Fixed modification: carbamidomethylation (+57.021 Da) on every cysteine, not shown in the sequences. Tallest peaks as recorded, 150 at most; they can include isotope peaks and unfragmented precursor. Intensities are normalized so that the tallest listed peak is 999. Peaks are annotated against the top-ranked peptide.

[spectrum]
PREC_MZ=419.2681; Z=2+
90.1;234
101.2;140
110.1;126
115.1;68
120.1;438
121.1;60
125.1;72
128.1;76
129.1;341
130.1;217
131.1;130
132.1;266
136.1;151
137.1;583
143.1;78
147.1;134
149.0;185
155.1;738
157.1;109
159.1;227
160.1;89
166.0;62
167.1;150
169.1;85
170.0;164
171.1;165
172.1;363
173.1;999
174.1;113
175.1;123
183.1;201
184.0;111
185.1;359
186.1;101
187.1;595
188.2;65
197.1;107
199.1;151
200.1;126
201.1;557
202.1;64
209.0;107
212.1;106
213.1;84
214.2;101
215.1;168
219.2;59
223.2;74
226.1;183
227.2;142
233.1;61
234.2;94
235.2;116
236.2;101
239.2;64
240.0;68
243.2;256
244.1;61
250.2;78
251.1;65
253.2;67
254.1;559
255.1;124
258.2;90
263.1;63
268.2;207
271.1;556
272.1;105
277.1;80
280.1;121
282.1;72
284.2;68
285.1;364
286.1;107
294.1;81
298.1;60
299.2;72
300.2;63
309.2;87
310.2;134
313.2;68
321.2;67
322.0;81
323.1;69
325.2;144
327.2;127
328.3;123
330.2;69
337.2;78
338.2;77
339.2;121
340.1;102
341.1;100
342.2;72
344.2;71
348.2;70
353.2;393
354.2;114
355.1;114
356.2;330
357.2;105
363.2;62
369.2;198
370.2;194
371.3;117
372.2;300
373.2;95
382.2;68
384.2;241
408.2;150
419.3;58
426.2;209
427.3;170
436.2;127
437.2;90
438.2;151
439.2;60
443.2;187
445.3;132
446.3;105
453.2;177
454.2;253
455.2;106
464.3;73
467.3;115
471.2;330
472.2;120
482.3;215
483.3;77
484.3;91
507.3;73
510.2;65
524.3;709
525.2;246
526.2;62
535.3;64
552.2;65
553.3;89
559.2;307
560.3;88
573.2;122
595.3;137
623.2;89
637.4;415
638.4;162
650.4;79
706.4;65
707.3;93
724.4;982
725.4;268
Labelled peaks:
155.1,y(1)
254.1,y(2)
353.2,y(3)
467.3,y(4)
524.3,y(5)
637.4,y(6)
724.4,y(7)
201.1,b(2)
137.1,y(1)-18
507.3,y(5)-17
706.4,y(7)-18
183.1,b(2)-18
173.1,a(2)
354.2,y(3) M+1
525.2,y(5) M+1
638.4,y(6) M+1
725.4,y(7) M+1
Possible peptides:
#1 ISIGNVVK[+8.0142] | 99%
PTMs: a heavy SILAC label on K8
Chemical formula: C31[13C]6H68N8[15N]2O11
Monoisotopic mass: 836.5211 Da
Precursor mass error: +0.6 ppm
Explained intensity: 29%
Bonds covered: 7 of 7
Source protein: Talin-1 (TLN1, Q9Y490)
Protein positions: 8-15
Protein's organism: Homo sapiens

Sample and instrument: The sample under study is from Homo sapiens. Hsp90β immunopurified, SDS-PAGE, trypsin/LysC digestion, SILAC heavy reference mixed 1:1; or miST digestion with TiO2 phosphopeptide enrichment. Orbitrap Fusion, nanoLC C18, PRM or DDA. Instrument = Orbitrap Fusion. Fragment masses are of low resolution, good to about 0.5 m/z.